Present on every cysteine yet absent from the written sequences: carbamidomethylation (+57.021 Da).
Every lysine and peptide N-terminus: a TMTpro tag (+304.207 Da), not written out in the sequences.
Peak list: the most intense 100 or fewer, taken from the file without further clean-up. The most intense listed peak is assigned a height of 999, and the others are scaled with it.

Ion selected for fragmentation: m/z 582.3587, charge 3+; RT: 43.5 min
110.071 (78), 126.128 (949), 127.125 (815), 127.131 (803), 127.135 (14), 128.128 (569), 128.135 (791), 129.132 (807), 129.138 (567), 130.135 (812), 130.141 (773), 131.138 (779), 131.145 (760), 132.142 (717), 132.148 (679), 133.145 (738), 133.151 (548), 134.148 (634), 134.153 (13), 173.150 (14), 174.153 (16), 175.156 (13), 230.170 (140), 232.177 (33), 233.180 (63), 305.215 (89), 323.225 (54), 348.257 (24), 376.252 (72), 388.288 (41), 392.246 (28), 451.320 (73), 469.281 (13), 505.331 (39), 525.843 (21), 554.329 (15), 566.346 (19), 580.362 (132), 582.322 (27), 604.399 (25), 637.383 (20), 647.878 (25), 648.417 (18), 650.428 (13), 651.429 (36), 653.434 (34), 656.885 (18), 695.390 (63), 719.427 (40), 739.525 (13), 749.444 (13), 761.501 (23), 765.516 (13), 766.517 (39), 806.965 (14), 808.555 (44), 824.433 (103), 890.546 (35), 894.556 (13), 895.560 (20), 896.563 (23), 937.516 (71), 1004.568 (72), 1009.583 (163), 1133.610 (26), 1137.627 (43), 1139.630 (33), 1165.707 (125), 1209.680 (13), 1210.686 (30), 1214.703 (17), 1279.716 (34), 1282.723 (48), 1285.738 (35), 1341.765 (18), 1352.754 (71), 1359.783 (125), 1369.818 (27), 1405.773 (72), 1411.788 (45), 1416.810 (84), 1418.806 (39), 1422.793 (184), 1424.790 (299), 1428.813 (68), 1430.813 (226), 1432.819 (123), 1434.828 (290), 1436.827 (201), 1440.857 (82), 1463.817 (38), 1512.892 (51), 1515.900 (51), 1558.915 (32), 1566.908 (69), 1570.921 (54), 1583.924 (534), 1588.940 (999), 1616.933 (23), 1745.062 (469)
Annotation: 451.320 [y1 +K] | 580.362 [y2 +E] | 695.390 [y3 +D] | 824.433 [y4 +E] | 937.516 [y5 +I] | 1369.818 [y6 +K] | 376.252 [b1 +A] | 808.555 [b2 +K] | 525.843 [b4++ +IE] | 1165.707 [b5 +D] | 647.878 [b6++ +E] | 348.257 [a1] | 1745.062 [precursor] | 305.215 [intact tag] | 126.128 [reporter] | 127.125 [reporter] | 127.131 [reporter] | 127.135 [reporter] | 128.128 [reporter] | 128.135 [reporter] | 129.132 [reporter] | 129.138 [reporter] | 130.135 [reporter] | 130.141 [reporter] | 131.138 [reporter] | 131.145 [reporter] | 132.142 [reporter] | 132.148 [reporter] | 133.145 [reporter] | 133.151 [reporter] | 134.148 [reporter] | 134.153 [reporter]
Putative peptide: AKIEDEK - strong, 90%
Mods: only the fixed ones
Calculated mass: 1744.0552 Da
Precursor error: -0.6 ppm
Matched intensity: 71%
Measured neutral mass: 1744.054 Da
Residues the ladder does not order: none

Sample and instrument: Species of origin: Rattus norvegicus. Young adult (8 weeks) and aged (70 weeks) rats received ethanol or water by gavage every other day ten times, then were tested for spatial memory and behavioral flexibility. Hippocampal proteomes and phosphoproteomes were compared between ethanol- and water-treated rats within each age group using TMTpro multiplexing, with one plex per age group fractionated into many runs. Sample conditions: material: hippocampus; time: young adult (8 weeks old at start); tmt mix: ethanol gavage and water gavage rats; fraction: 3. Protease: trypsin. For these measurements the instrument was Q Exactive HF.